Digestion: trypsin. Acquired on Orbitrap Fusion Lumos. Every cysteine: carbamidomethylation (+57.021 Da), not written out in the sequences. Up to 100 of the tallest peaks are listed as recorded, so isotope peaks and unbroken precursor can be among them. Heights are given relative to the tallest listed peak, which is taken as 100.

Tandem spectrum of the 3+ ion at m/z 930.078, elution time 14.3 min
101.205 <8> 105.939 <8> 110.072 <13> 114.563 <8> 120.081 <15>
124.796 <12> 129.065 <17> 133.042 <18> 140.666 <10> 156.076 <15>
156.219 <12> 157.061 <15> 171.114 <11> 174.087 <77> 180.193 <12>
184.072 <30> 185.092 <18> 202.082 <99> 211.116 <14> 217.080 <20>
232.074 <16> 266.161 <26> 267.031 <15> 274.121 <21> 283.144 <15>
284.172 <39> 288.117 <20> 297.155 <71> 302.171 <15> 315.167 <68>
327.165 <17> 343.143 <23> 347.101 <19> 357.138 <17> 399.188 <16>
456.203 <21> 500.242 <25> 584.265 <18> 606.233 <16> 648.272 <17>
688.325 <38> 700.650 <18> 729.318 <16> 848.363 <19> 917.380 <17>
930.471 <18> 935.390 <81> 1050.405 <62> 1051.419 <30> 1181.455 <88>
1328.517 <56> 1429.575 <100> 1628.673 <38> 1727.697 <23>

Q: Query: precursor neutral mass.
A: By the relation M = (m/z − 1.00728) × 3, M is 2787.212 Da.

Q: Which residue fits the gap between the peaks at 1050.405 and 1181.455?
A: It works out to 131.050, which fits methionine (M) (residue mass 131.040).

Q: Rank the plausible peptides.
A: NSITDACLSVVAQTFMDSCSTSEHK
Posterior probability: 99%

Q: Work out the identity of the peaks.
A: 1429.575: y12; 202.082: b2; 1181.455: y10; 935.390: y8; 174.087: a2; 297.155: b3-H2O; 315.167: b3; 1050.405: y9; 1328.517: y11; 284.172: y2; 1628.673: y14; 688.325: y6; 184.072: b2-H2O; 266.161: y2-H2O; 500.242: y4; 274.121: int. CL; 217.080: int. TD; 288.117: int. TDA; 848.363: y7; 347.101: int. DAC; 584.265: b6-H2O; 133.042: Imm-C(cam); 917.380: y8-H2O; 399.188: b4-NH3; 232.074: int. AC; 120.081: Imm-F; 302.171: int. SIT; 110.072: Imm-H; 171.114: int. VA

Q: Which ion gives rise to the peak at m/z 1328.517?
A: The peak at m/z 1328.517 is the ion y11, which here means the last 11 residues (FMDSCSTSEHK), charge 1+.